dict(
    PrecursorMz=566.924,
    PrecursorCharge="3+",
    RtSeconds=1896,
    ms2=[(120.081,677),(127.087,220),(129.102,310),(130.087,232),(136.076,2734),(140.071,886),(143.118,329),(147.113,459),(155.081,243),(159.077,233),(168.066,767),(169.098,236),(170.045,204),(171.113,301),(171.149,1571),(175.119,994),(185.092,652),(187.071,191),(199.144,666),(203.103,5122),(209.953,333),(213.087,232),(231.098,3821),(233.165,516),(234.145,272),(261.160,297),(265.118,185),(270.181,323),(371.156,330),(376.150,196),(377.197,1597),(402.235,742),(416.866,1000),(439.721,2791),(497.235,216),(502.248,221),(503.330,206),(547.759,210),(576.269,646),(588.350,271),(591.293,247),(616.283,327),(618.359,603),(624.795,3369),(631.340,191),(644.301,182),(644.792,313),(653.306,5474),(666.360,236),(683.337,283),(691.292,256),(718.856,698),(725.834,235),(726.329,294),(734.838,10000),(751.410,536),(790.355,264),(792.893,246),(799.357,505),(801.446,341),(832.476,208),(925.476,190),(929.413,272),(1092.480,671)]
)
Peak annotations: 175.119 (y1 +R) | 377.197 (y3 +MA) | 591.293 (y5 +VD) | 439.721 (y7 2+ +MR) | 497.235 (y8 2+ +D) | 547.759 (y9 2+ +T) | 576.269 (y10 2+ +G) | 624.795 (y11 2+ +P) | 653.306 (y12 2+ +G) | 734.838 (y13 2+ +Y) | 799.357 (y14 2+ +E) | 231.098 (b2 +TE) | 616.283 (y11-NH3 2+) | 644.301 (y12-H2O 2+) | 644.792 (y12-NH3 2+) | 725.834 (y13-H2O 2+) | 726.329 (y13-NH3 2+) | 790.355 (y14-H2O 2+) | 213.087 (b2-H2O) | 376.150 (b3-H2O) | 203.103 (a2) | 127.087 (internal GP-CO) | 155.081 (internal GP) | 159.077 (internal GT) | 371.156 (internal PGTD) | 502.248 (internal DMRV) | 136.076 (immonium Y)
Possible identities: {"TEYGPGTDMRVDMAR": "99%"}
Modified residues: none
Formula: C69H111N21O25S2
Matched intensity: 71%
Taxon: Cupriavidus necator

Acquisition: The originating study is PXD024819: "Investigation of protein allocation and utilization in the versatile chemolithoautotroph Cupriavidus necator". Sample from Cupriavidus necator H16. Experimental condition: strain: H16 (DSM 428); genome: GCA_000009285.2; material: whole cells; setting: chemostat steady state; medium: minimal medium, ammonium limitation (fructose carbon source); dilution rate: 0.20 per hour. For digestion, trypsin was used. MS2 spectra: HCD, acquired on Q Exactive HF.